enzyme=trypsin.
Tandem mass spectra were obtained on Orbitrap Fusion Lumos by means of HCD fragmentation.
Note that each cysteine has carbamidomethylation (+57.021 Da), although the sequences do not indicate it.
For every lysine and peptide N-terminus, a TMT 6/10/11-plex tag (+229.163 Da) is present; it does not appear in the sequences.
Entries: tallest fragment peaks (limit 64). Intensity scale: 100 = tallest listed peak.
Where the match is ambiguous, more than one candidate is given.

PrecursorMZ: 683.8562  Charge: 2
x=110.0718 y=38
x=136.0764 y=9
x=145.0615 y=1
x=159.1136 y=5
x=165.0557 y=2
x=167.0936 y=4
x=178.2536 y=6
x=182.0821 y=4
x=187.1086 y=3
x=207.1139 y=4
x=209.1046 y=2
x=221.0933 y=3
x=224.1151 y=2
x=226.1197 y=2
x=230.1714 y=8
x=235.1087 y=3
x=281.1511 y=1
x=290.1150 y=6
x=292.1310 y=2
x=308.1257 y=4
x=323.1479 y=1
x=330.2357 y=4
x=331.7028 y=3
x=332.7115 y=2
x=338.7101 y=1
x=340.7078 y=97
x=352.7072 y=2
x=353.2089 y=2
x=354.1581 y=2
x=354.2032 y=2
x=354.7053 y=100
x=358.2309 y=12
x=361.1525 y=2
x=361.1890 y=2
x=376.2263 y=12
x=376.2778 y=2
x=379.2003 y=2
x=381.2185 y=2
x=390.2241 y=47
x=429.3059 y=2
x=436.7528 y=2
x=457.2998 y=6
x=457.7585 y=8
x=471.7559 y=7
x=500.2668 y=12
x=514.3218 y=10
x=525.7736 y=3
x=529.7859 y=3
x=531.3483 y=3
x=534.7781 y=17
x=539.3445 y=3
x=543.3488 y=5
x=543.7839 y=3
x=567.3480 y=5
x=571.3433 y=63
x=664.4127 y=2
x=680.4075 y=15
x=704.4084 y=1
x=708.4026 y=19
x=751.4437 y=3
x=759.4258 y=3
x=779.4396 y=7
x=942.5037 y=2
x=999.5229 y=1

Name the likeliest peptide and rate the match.
QVGGHAYGSVY
Confidence in the match: 99%
Other candidates: none found

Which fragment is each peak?
y(1) (182.0821); y(2) (281.1511); b(1) (358.2309); b(2) (457.2998); b(3) (514.3218); b(4) (571.3433); b(5) (708.4026); b(5)++ (354.7053); b(6) (779.4396); b(6)++ (390.2241); b(7) (942.5037); b(7)++ (471.7559); b(8) (999.5229); b(8)++ (500.2668); b(9)++ (543.7839); b(6)-H2O++ (381.2185); b(9)-H2O++ (534.7781); a(1) (330.2357); a(2) (429.3059); a(4) (543.3488); a(5) (680.4075); a(6) (751.4437); int(GS) (145.0615); int(SV-CO) (159.1136); int(SV) (187.1086); int(AY-CO) (207.1139); int(HA) (209.1046); int(YG) (221.0933); int(AY) (235.1087); int(YGS-H2O) (290.1150); int(AYG) (292.1310); int(YGS) (308.1257); int(GGHA) (323.1479); imm H (110.0718); imm Y (136.0764); whole tag (230.1714)

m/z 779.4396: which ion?
Assignment for m/z 779.4396: b(6), i.e. the first 6 residues (QVGGHA), charge 1+.

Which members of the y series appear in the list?
y1 and y2.